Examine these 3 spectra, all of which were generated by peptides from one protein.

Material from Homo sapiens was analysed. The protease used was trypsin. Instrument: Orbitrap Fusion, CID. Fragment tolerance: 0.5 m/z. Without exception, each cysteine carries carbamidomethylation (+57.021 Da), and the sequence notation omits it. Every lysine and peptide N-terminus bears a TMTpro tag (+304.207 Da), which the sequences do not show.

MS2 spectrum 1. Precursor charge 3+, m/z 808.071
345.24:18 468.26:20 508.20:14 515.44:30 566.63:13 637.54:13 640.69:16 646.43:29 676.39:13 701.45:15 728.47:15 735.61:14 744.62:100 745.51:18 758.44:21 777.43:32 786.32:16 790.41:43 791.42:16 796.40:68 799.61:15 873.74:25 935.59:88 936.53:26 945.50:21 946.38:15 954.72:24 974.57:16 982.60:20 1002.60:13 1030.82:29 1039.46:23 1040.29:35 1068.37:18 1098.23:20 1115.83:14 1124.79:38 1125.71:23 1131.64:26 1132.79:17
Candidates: {"GVSQTGTPVCEEDGDAGLGIR": "confident, 99%"}
Explained peaks: 345.24 = y3 | 515.44 = y5 | 566.63 = y11++ or b9++ | 637.54 = b10-H2O++ or y12-H2O++ | 646.43 = y12++ or b10++ | 676.39 = b4 | 701.45 = y7 | 744.62 = y14++ | 758.44 = y8 | 777.43 = b5 | 935.59 = b7 | 936.53 = b7 isotope | 945.50 = b16-H2O++ | 954.72 = b16++ | 1002.60 = y10 | 1039.46 = b18++ | 1068.37 = b19++ | 1115.83 = b20-H2O++ | 1124.79 = b20++ | 1131.64 = b9 or y11

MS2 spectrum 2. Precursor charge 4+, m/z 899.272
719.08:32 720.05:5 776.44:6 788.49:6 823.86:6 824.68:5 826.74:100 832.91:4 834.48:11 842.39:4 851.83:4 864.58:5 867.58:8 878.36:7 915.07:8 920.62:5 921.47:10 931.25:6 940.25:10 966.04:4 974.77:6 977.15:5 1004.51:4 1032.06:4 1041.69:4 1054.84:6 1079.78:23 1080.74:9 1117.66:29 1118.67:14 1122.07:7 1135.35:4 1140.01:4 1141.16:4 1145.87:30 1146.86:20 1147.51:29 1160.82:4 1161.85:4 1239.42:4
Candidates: {"QSQQPMKPISPVKDPVSPASQK": "confident, 99%"}
Explained peaks: 719.08 = b7++ | 776.44 = b4 | 826.74 = b14+++ | 834.48 = y5 | 867.58 = b10++ | 921.47 = y6 | 931.25 = y12++ | 940.25 = y18+++ | 974.77 = y13++ | 1004.51 = b6 | 1079.78 = y15++ | 1117.66 = y8 | 1118.67 = y8 isotope | 1239.42 = b14++

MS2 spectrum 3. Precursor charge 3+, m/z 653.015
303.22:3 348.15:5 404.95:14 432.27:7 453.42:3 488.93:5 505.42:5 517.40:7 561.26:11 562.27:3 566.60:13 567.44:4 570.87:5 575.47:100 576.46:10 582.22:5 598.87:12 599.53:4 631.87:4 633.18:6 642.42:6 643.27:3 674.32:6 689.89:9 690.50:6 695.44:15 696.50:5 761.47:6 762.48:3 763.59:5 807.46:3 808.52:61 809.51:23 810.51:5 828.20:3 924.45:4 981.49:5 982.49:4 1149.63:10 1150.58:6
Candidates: {"NYLLPAGYSLEEQR": "confident, 99%"}
Explained peaks: 303.22 = y2 | 404.95 = b4++ | 432.27 = y3 | 517.40 = b7++ | 561.26 = y4 | 562.27 = y4 isotope | 566.60 = y10-H2O++ | 575.47 = y10++ | 582.22 = b2 | 598.87 = b8++ | 631.87 = y11++ | 642.42 = b9++ | 674.32 = y5 | 689.89 = b10-H2O++ | 695.44 = b3 | 696.50 = b3 isotope | 763.59 = b11++ | 808.52 = b4 | 809.51 = b4 isotope | 828.20 = b12++ | 924.45 = y7 | 981.49 = y8 | 982.49 = y8 isotope | 1149.63 = y10 | 1150.58 = y10 isotope

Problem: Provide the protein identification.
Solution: TP53-binding protein 1 (TP53BP1, Q12888).